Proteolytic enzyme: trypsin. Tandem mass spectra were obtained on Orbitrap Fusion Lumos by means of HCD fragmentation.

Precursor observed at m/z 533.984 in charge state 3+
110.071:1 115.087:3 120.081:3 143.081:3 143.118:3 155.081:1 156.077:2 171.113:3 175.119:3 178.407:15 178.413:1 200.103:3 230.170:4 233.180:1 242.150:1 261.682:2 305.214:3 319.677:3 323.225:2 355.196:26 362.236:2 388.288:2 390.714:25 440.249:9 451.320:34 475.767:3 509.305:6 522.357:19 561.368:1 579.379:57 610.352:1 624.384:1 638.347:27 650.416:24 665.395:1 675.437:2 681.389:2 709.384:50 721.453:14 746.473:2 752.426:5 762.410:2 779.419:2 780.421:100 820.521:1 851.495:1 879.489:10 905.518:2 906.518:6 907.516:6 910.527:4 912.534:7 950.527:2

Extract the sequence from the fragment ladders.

The uncharged mass of the precursor at m/z 533.984 (3+) is 1598.930 Da.

y ions read from the C-terminal end; the starting point is water plus a proton (19.018):
y1 451.320: +432.302 = K(+304.21)
y2 522.357: +71.037 = A
y3 579.379: +57.022 = G
y4 650.416: +71.037 = A
y5 721.453: +71.037 = A
y6 820.521: +99.068 = V
Delta mass, final y ion to intact peptide (MH+): 779.42 = a gap (residues unknown)

For the b series, read from the N-terminus and start from a proton (1.007):
b1 362.236: +361.229 = G with the terminal +304.21
b2 509.305: +147.069 = F
b3 638.347: +129.042 = E
b4 709.384: +71.037 = A
b5 780.421: +71.037 = A
b6 879.489: +99.068 = V
b7 950.527: +71.038 = A

The peptide matched here is [TMTpro]-GFEAAVAAGAK[TMTpro]; its mass is calculated as 1598.928 Da.

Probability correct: 0.99
Peak labels: 780.421 b5 | 579.379 y3 | 709.384 b4 | 451.320 y1 | 638.347 b3 | 650.416 y4 | 522.357 y2 | 721.453 y5 | 879.489 b6 | 509.305 b2 | 752.426 a5 | 305.214 whole tag | 200.103 int. AAG | 171.113 int. AV | 143.118 int. AV-CO | 143.081 int. AA | 120.081 F immonium | 115.087 int. AA-CO | 762.410 b5-H2O | 950.527 b7 | 261.682 y2++ | 362.236 b1 | 681.389 a4 | 610.352 a3 | 242.150 int. AAV | 851.495 a6 | 820.521 y6 | 561.368 y3-H2O